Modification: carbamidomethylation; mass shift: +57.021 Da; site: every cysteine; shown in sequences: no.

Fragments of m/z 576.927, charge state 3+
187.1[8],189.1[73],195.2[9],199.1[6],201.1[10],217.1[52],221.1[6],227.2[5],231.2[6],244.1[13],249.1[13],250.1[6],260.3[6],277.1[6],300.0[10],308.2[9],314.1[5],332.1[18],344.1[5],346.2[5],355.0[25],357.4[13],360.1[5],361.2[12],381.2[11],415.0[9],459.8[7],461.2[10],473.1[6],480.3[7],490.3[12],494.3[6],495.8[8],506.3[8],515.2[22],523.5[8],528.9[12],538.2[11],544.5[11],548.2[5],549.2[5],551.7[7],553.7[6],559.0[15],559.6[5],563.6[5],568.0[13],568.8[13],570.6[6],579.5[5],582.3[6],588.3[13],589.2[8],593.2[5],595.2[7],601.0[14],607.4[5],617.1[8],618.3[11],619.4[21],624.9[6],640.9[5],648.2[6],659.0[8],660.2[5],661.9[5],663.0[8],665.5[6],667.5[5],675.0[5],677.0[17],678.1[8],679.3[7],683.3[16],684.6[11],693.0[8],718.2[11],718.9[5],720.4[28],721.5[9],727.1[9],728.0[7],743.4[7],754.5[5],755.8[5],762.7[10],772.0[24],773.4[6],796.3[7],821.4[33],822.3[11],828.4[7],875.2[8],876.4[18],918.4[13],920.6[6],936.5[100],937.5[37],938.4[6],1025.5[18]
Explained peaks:
y3	346.2
y4	461.2
y6(2+)	357.4
y7	828.4
y7(2+)	415.0
y8(2+)	480.3
y10(2+)	618.3
y11(2+)	675.0
y12(2+)	743.4
y13(2+)	772.0
y13(3+)	515.2
y14(2+)	821.4
b2	187.1
b3	244.1
b4	381.2
b5	494.3
Leading candidate: SVGHIFEMDDHDAQK [99%]
Modifications: none; Explained intensity: 16%; Bond coverage: 10 of 14; Neutral mass: 1727.759 Da; Stretches of unproven order: F6-E7, D10-H11, A13-K15

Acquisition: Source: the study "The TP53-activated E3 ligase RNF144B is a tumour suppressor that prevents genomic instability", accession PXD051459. Species sampled: Mus musculus. The study asks which proteins the TP53 target E3 ubiquitin ligase RNF144B controls during suppression of transformation. Oncogene-expressing (E1A and HRas G12V) mouse embryonic fibroblasts carrying a control shRNA against Renilla luciferase or an shRNA against Rnf144b were compared by label-free steady-state proteomics in three biological replicates each. Recorded for this sample: material: oncogene-expressing (E1A, HRas G12V) mouse embryonic fibroblasts; genotype: control shRNA (Renilla); medium: DMEM with 10% FBS. Digestion: trypsin. The instrument in this experiment was Orbitrap Eclipse; ions were fragmented by HCD. Expect fragment mass errors of up to 0.5 m/z.